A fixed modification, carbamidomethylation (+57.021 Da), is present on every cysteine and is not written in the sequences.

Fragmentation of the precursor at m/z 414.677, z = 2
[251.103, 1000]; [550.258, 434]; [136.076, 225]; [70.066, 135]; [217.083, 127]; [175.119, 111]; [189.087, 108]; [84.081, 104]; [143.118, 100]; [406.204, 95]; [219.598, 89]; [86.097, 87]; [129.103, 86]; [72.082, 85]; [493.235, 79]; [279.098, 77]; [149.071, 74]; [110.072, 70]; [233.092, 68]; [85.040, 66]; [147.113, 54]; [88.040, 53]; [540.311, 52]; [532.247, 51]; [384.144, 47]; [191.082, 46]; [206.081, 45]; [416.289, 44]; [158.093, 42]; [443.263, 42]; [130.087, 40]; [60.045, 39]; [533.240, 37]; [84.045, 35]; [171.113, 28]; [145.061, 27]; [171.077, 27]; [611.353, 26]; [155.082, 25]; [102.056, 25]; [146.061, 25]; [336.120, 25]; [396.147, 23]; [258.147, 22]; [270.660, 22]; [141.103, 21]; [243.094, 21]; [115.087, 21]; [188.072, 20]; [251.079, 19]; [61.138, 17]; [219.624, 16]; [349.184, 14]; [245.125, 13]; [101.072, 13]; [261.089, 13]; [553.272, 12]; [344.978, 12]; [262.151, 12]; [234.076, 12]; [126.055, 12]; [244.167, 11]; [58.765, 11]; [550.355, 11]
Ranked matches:
1) DYGSGSSR, very high, 99%
Chemical formula: C32H49N11O15; Bond coverage: 6 of 7; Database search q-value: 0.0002
Matched peaks: {"a2": 251.103, "y6": 550.258, "imm Y": 136.076, "y1": 175.119, "y4": 406.204, "y5": 493.235, "b2": 279.098, "a1": 88.040, "y6-H2O": 532.247, "y1-NH3": 158.093, "imm S": 60.045, "y6-NH3": 533.240, "internal GS": 145.061, "b3": 336.120, "y3": 349.184, "y2-NH3": 245.125, "b2-H2O": 261.089, "y2": 262.151}

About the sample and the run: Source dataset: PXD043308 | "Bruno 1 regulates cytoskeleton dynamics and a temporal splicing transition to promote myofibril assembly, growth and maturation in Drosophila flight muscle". Source organism: Drosophila melanogaster. Conditions of this sample: material: flight muscle. Proteolysis: trypsin. Peptides were fragmented with HCD and the spectra were recorded on Q Exactive HF.